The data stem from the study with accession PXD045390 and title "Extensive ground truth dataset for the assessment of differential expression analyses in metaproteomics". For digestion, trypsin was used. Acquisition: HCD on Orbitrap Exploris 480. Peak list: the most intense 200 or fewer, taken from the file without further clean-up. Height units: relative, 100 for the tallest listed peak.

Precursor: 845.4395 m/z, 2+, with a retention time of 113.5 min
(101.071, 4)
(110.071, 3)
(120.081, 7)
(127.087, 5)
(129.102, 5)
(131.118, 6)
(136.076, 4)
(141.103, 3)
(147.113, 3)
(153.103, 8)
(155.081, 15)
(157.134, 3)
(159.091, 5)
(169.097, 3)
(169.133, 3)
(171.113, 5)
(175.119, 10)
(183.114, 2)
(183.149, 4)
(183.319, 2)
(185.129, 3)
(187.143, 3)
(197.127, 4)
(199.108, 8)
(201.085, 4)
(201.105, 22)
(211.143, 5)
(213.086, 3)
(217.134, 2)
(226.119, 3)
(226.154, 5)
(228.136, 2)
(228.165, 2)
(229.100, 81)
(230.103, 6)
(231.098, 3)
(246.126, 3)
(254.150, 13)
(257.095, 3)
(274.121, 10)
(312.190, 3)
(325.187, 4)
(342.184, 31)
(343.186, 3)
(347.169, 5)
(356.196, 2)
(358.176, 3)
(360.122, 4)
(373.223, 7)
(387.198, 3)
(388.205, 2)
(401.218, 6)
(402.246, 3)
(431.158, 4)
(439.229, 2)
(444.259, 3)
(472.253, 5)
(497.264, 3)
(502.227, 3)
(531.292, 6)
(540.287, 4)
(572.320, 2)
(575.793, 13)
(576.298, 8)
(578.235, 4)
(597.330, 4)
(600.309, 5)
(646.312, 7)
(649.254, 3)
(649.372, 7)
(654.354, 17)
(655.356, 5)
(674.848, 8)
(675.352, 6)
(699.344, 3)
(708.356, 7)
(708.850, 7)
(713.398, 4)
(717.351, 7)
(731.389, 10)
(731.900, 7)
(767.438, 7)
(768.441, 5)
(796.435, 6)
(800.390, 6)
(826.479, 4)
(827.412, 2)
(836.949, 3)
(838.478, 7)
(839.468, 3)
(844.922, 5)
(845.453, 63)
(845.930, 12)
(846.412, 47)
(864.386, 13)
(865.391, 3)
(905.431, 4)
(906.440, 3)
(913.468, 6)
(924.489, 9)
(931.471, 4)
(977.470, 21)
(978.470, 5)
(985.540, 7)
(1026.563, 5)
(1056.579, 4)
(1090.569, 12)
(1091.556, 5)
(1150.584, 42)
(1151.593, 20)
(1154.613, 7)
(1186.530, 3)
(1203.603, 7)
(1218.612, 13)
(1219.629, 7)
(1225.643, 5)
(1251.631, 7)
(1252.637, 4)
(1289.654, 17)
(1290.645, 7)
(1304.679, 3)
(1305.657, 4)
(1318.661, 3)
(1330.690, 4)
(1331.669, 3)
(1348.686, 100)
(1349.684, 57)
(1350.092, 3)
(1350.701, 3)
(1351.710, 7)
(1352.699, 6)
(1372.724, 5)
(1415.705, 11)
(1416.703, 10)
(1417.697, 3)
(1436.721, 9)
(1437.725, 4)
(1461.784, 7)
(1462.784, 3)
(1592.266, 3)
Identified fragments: y1 at 175.119, y3 at 402.246, y4 at 531.292, y5 at 646.312, y6 at 717.351, y7 at 864.386, y8 at 977.470, y9 at 1090.569, y10 at 1218.612, y11 at 1289.654, y12 at 1436.721, b2 at 155.081, b3 at 254.150, b4 at 401.218, b5 at 472.253, b6 at 600.309, b7 at 713.398, b8 at 826.479, y6-H2O at 699.344, y7-CH4SO at 800.390, y8-CH4SO at 913.468, y9-CH4SO at 1026.563, y10-CH4SO at 1154.613, y12-CH4SO at 1372.724, a2 at 127.087, a3 at 226.154, a4 at 373.223, a5 at 444.259, a6 at 572.320, int(FAQ) at 347.169, Imm-Q at 101.071, Imm-F at 120.081, y7 13C at 865.391, y8 13C at 978.470, y12 13C at 1437.725
Plausible peptides: {"GPVFAQLLM(+15.99)ADEINR": "99%"}
Elemental formula: C74H120N20O23S
Precursor error: +5.2 ppm
Cleavages seen: 12 of 14
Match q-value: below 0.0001
Measured neutral mass: 1688.864 Da
Residues the ladder does not order: G1-P2, I13-N14